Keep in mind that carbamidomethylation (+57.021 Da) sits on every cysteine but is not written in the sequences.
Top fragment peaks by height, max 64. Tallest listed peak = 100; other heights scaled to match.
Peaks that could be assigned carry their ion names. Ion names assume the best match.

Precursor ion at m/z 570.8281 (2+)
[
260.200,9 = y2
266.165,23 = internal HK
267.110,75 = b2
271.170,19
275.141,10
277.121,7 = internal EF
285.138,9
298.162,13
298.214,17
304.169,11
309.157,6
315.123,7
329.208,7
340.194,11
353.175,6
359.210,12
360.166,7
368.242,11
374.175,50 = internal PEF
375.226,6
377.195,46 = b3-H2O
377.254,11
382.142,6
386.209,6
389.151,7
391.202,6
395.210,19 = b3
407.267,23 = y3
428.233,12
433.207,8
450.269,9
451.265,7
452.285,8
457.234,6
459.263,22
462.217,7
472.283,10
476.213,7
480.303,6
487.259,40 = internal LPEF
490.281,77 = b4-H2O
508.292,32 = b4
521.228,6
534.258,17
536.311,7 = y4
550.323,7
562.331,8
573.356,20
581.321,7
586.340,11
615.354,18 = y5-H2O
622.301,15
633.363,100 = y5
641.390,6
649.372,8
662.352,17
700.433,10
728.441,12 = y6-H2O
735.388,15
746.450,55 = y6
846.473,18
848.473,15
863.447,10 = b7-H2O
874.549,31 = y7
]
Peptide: EHKLPEFIK
How sure: 99%
Modified residues: none | Chemical formula: C54H85N13O14 | Calculated monoisotopic mass: 1139.6339 Da | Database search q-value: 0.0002 | Protein match: glutathione transferase (LOC123447282, F2E168) | Observed mass: 1139.642 Da

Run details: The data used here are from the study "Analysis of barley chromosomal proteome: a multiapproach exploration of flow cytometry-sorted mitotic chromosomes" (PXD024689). Taxonomy: Hordeum vulgare. Sample details: strain: Morex. The proteins were cleaved with trypsin. Measurements were performed with maXis as the instrument.